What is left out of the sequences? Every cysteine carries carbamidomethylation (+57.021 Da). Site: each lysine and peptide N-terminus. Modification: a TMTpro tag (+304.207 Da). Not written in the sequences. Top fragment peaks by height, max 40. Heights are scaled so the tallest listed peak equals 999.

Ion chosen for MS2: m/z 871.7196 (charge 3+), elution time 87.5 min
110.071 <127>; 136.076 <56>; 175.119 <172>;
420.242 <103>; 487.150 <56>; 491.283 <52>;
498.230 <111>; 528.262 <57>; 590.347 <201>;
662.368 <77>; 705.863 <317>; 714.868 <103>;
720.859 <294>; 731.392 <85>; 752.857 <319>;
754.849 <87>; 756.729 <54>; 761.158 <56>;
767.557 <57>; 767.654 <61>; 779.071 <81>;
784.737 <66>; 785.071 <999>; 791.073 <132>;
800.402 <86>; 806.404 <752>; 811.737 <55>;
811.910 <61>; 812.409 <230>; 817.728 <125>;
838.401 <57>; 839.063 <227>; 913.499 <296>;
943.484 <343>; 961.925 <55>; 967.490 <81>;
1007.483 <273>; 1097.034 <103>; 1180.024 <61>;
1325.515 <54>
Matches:
1. DLES[+79.9663]LS[+79.9663]PREDPEM[+15.9949]STALSR, 90%
Modified residues: phosphorylation on S4, phosphorylation on S6 and oxidation on M13; Monoisotopic mass: 2612.1403 Da; Precursor mass error: -1.3 ppm; Explained intensity: 32%; Bond coverage: 5 of 18; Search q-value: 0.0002; Protein match: Protein FAM131B (Fam131b, Q3TY60); Location: 292-310; Taxon: Mus musculus; Neutral mass: 2612.137 Da; Residues whose order the peaks leave open: L2-E3, S4-S6, P7-D10, P11-S18
Assignments: y1 = 175.119, b1 = 420.242, int(PRED) = 498.230, b3 = 662.368, y13-CH4SO(2+) = 720.859, b4-H3PO4 = 731.392, y13(2+) = 752.857, b10-H3PO4(2+) = 754.849, precursor-H3PO4(3+) = 839.063, y9-CH4SO = 943.484, y9 = 1007.483

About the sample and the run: The sample under study is from Mus musculus. Proteolytic enzyme: trypsin. Acquisition details: instrument Orbitrap Fusion, fragmentation HCD.